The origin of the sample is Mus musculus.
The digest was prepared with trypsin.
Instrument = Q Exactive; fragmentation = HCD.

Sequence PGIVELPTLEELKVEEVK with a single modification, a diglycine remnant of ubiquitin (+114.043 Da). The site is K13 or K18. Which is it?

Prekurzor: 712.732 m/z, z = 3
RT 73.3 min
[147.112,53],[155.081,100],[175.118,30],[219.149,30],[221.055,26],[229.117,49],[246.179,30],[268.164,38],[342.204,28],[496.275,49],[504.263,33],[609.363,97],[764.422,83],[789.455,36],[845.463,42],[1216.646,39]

Agreement with y1 at 147.112, y2 at 246.179 and y4 at 504.263 is found for K13 but not for K18. K13 bears the modification, and the peptide is PGIVELPTLEELK[GG]VEEVK.

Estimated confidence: high, 99%
Interpreted peaks: 147.112 (y1), 155.081 (b2), 229.117 (internal-VE), 246.179 (y2), 268.164 (b3), 496.275 (b5), 504.263 (y4), 609.363 (b6), 764.422 (y12^2+), 789.455 (b8-H2O), 845.463 (y6), 1216.646 (y9)